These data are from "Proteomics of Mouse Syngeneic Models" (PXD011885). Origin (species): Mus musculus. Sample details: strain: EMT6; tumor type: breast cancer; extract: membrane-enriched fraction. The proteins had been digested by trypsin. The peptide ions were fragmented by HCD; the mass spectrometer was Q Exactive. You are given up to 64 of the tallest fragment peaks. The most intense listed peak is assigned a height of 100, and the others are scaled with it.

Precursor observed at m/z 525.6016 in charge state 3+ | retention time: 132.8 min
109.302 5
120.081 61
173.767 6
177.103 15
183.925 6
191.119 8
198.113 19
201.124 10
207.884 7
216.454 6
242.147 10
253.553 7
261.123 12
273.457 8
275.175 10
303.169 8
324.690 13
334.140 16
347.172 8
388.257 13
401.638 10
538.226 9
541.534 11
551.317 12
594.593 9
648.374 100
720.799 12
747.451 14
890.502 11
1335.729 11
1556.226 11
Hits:
* GFFADFEIPYLQK 0.99
Error: +0.8 ppm | Share of listed intensity explained: 59% | From protein: ADP-ribosyl cyclase/cyclic ADP-ribose hydrolase 2 (Bst1, Q64277) | Position in protein: 197-209 | Organism: Mus musculus
Marked peaks: imm. F 120.081; a2+ 177.103; int PY 261.123; y2+ 275.175; y5++ 324.690; int FAD 334.140; y3+ 388.257; b5+ 538.226; y4+ 551.317; y5+ 648.374; y7+ 890.502